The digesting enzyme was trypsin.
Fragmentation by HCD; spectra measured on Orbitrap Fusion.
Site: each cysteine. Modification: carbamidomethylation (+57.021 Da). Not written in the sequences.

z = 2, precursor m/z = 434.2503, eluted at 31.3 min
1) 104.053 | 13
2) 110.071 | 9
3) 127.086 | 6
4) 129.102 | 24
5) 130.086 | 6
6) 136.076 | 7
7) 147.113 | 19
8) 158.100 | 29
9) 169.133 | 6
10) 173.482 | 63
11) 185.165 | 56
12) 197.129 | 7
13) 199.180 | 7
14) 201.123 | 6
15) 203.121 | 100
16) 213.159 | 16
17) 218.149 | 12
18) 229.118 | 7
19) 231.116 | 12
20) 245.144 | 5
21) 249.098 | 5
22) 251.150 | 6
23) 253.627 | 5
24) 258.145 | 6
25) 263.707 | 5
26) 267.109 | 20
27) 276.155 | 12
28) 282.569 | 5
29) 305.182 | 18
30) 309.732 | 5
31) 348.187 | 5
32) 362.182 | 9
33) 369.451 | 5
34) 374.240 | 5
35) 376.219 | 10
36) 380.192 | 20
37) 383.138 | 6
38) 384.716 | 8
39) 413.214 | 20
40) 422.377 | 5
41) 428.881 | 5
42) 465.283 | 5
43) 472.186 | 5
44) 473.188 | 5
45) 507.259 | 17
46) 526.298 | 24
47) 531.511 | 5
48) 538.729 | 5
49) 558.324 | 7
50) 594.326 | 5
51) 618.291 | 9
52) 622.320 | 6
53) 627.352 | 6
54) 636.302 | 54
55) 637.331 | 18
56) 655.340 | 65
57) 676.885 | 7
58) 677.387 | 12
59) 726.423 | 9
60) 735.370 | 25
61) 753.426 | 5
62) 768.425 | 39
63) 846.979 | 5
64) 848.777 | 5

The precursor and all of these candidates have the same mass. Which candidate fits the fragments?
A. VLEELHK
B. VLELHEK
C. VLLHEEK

VLELHEK, option B. Series b and y, matched ions: 6 for A, 8 for B and 6 for C.

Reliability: 99%
Peak annotations: imm(H) at 110.07, y1-H2O at 129.10, y1-NH3 at 130.09, y1 at 147.11, a2 at 185.17, b2 at 213.16, y2-H2O at 258.15, y2 at 276.16, internal-ELH-H2O at 362.18, internal-ELH at 380.19, y6^2 at 384.72, y3 at 413.21, y4 at 526.30, y5-H2O at 637.33, y5 at 655.34, y6 at 768.43
Further peaks fit a co-eluting peptide: MVEMASAK/2 at m/z 433.71, with y2 at 218.15, b2 at 231.12, y3 at 305.18, y4 at 376.22, y5 at 507.26, y6 at 636.30, y7 at 735.37